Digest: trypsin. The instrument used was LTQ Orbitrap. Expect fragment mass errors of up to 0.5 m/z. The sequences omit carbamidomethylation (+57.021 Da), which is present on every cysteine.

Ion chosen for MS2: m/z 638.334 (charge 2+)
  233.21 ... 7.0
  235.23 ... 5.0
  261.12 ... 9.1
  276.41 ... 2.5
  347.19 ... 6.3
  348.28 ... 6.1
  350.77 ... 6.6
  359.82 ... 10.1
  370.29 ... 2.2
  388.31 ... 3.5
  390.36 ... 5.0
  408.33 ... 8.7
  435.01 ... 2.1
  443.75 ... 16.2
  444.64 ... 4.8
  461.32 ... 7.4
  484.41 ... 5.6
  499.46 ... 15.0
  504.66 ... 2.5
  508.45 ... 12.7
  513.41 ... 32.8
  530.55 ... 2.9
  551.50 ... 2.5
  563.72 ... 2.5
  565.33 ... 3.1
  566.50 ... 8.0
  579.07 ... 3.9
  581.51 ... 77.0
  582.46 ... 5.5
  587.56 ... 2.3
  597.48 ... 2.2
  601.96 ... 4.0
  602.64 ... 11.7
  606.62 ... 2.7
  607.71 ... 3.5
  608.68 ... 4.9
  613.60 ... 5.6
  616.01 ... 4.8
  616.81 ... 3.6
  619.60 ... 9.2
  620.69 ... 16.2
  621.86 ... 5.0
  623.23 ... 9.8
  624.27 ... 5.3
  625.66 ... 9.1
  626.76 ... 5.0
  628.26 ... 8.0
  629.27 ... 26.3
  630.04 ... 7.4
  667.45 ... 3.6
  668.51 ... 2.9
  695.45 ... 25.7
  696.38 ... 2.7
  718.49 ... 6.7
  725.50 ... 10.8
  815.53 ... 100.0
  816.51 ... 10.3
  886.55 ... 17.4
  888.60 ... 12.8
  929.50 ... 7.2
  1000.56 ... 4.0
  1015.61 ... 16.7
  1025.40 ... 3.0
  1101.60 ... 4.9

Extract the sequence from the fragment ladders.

Precursor record: m/z 638.334 | charge 2+ | neutral mass 1274.653 Da.

The y series is read from the C-terminus and starts from water plus a proton (19.018):
y 347.19: +328.17 = an unread stretch
y 484.41: +137.22 = H
y 581.51: +97.10 = P
y 718.49: +136.98 = H
y 815.53: +97.04 = P
y 886.55: +71.02 = A
y 1015.61: +129.06 = E
Taking the last y ion from MH+ leaves 260.05 = a mass that would fit E + M, or F + L/I, or L/I + M(+15.99), or P + Y

b series, read from the N-terminus, beginning at a proton (1.007):
b2 261.12: +260.11 = a mass that would fit E + M, or F + L/I, or L/I + M(+15.99), or P + Y
b3 390.36: +129.24 = E
b4 461.32: +70.96 = A
b6 695.45: +234.13 = a mass that would fit A + Y, or F + S, or H + P, or M(+15.99) + S
b8 929.50: +234.05 = a mass that would fit A + Y, or F + S, or H + P, or M(+15.99) + S
b9 1000.56: +71.06 = A
b10 1101.60: +101.04 = T
From the end of the b ladder to the whole peptide (MH+, less water): 156.05 = R

The steps fix {260.11}EAPHPHATR, where a mass stands for residues that they leave open.

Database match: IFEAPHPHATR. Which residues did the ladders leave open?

260.11 Da is IF, whose residues add up to 260.152.
The peptide's calculated mass is 1274.652 Da.

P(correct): 99%
Fragment matches: 347.19 is y3, 484.41 is y4, 581.51 is y5, 718.49 is y6, 359.82 is y6++, 815.53 is y7, 408.33 is y7++, 886.55 is y8, 443.75 is y8++, 1015.61 is y9, 508.45 is y9++, 261.12 is b2, 390.36 is b3, 461.32 is b4, 695.45 is b6, 929.50 is b8, 1000.56 is b9, 1101.60 is b10, 499.46 is y9-H2O++, 233.21 is a2, 667.45 is a6, 629.27 is prec-H2O++, 582.46 is y5 13C, 696.38 is b6 13C, 816.51 is y7 13C